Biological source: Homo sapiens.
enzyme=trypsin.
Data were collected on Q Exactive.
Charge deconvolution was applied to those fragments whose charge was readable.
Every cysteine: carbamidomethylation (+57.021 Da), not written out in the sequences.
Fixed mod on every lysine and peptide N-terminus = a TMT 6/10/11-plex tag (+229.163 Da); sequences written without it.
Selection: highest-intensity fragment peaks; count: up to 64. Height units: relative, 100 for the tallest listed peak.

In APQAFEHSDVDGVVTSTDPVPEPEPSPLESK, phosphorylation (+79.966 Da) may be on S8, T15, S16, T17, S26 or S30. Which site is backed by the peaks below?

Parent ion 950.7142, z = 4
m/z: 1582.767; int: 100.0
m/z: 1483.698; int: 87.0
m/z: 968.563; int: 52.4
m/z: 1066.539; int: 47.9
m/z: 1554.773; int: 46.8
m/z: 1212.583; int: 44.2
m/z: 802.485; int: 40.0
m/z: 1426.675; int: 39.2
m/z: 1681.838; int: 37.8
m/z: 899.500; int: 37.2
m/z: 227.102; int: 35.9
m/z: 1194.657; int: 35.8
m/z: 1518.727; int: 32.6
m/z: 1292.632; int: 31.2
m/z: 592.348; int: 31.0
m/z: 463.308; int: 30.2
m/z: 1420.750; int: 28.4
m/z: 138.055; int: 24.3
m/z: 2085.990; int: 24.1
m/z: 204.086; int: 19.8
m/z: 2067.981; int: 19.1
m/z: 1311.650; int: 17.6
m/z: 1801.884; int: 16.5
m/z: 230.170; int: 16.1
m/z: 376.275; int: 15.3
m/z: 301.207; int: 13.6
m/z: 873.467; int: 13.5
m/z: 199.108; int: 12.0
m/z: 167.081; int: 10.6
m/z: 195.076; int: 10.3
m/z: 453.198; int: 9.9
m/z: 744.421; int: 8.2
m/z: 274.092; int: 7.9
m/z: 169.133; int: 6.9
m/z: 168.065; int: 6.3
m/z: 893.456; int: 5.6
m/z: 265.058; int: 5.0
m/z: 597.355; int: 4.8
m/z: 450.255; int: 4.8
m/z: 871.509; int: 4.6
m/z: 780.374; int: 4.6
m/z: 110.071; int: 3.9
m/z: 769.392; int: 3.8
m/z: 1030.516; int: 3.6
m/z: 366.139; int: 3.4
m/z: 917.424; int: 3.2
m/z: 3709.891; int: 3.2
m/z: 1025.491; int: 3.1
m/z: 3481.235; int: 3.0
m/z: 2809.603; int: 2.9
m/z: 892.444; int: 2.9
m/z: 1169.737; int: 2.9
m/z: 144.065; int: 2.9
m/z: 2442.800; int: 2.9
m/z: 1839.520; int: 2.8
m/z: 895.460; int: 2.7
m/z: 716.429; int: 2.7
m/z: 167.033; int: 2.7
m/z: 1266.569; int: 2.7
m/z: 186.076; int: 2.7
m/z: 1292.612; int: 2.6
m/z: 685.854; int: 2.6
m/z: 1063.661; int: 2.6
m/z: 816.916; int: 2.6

The assignment to S26 agrees with y2 at 463.308, y3 at 592.348 and y5 at 802.485, while the assignment to S30 does not. The fragment evidence, y7 at 1066.539, y9 at 1292.632 and y11 at 1518.727, agrees with S26 but not with T17. Judged by y7 at 1066.539, y9 at 1292.632 and y11 at 1518.727, the fit is to S26 and not to S16. The site is S26, that is, APQAFEHSDVDGVVTSTDPVPEPEPS(ph)PLESK.

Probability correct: 99%
Fragment ions:
ion	m/z
immonium H	110.07
internal-PE-CO	199.11
internal-PE	227.10
cleaved tag	230.17
internal-PS(ph)	265.06
b1	301.21
y1	376.28
internal-PEPE	453.20
y2	463.31
y3	592.35
b4	597.36
a5	716.43
b5	744.42
y5	802.49
y6-H3PO4	871.51
b6	873.47
y7-H3PO4	968.56
y7	1066.54
y9-H3PO4	1194.66
b9	1212.58
y9	1292.63
b10	1311.65
y11-H3PO4	1420.75
b11	1426.68
b12	1483.70
y11	1518.73
a13	1554.77
b13	1582.77
b14	1681.84
b18-H2O	2067.98
b18	2085.99